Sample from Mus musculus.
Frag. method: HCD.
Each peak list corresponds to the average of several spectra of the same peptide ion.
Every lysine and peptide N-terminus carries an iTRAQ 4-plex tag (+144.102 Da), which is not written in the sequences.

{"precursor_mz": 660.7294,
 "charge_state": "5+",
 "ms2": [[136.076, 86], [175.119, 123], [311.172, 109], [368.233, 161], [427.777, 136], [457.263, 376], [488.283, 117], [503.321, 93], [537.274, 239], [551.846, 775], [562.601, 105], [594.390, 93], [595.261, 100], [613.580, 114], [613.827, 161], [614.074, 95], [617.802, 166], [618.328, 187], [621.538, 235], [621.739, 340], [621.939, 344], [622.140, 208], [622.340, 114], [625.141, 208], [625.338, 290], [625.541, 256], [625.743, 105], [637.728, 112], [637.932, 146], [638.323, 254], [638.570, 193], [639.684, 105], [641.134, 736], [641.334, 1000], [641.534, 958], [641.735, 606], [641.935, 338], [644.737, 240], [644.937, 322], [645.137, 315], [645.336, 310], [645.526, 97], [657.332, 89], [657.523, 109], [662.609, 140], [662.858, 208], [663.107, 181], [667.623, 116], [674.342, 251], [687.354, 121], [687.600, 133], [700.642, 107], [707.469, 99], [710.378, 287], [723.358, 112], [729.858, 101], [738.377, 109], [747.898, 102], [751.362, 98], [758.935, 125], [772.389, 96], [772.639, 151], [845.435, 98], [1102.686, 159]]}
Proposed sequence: RSS(+79.97)PVPRS(+79.97)PDREDGEEVPAGGILFKR (prob. 0.75); alternatively RS(+79.97)SPVPRS(+79.97)PDREDGEEVPAGGILFKR (prob. 0.15)
Positional isomers that this scan does not fully resolve.
Taxon: Mus musculus
Peak identities (best match): {"641.334": "prec-98(5+) iso1", "641.534": "prec-98(5+) iso2", "551.846": "y9(2+)", "641.134": "prec-98(5+)", "641.735": "prec-98(5+) iso3", "457.263": "b3-98", "710.378": "y18(3+)", "537.274": "b8-98(2+)", "368.233": "y9(3+)", "1102.686": "y9", "758.935": "y13(2+)", "175.119": "y1", "723.358": "a5", "639.684": "y16(3+)", "595.261": "b13(3+)", "707.469": "y4", "751.362": "b5", "503.321": "y8(2+)", "594.390": "y3"}